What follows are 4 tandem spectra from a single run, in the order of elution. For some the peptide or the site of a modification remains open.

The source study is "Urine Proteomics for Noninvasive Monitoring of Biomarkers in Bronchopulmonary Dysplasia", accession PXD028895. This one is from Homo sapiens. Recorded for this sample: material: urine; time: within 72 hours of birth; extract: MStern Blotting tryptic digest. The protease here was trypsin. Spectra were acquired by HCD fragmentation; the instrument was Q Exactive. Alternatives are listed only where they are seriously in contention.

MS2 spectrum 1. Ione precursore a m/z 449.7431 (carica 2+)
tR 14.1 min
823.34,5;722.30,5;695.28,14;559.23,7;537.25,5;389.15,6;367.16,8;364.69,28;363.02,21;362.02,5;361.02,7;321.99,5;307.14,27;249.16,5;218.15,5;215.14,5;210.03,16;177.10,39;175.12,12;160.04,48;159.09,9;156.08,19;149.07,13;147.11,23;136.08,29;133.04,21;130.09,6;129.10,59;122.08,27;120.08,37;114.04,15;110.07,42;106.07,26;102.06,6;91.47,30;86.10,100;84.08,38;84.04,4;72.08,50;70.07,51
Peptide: unknown
Measured neutral mass: 897.472 Da

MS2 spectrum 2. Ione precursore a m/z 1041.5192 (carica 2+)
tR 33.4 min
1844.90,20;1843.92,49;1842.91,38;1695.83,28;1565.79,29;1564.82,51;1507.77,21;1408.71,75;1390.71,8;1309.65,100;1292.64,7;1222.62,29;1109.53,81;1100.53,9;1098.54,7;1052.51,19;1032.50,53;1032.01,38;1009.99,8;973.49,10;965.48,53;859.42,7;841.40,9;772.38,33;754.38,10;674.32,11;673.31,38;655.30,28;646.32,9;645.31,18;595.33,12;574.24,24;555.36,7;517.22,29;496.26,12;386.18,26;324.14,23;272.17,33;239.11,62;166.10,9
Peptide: unknown
Measured neutral mass: 2081.024 Da

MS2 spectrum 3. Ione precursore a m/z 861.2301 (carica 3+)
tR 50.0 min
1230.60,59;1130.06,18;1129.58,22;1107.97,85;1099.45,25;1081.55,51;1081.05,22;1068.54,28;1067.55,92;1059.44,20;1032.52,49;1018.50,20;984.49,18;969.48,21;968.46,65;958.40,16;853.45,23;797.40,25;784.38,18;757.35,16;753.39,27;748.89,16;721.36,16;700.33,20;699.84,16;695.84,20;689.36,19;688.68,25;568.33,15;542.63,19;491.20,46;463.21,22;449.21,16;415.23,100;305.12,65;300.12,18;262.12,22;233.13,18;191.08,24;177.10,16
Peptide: unidentified
Measured neutral mass: 2580.668 Da

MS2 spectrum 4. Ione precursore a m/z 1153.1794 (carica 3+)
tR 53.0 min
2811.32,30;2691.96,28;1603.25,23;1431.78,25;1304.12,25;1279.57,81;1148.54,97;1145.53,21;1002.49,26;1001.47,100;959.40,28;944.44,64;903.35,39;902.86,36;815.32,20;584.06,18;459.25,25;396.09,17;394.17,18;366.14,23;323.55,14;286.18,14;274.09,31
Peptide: not identified
Measured neutral mass: 3456.516 Da